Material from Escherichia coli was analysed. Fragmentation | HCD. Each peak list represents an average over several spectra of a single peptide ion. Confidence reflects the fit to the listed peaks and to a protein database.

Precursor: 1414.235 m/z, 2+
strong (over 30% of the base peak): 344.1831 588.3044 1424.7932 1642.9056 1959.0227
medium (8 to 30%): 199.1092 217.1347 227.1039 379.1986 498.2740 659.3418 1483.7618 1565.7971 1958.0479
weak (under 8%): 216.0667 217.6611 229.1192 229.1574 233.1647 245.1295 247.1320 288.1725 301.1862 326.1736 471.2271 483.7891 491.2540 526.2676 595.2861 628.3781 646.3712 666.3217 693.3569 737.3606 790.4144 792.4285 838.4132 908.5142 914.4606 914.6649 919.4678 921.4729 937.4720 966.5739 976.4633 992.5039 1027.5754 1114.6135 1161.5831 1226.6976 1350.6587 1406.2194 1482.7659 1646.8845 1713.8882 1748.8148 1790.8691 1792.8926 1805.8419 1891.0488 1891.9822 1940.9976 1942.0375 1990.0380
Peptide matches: {"DVTAHAAATVSSWGFVISPEQILQTAK": "90%"}
Calculated monoisotopic mass: 2826.4552 Da; Explained intensity: 9%; Bonds covered: 7 of 26; Protein match: Pyruvate/proton symporter BtsT (btsT, P39396); Species: Escherichia coli; Order not shown by the fragments: D1-A6, S11-I17, P19-K27
Peak annotations: 919.4678: b10-H2O | 1114.6135: y10 | 737.3606: b8 | 595.2861: b6 | 1027.5754: y9 | 666.3217: b7 | 937.4720: b10 | 838.4132: b9 | 301.1862: y3-H2O | 1891.0488: y17 | 1713.8882: b17 | 1990.0380: y18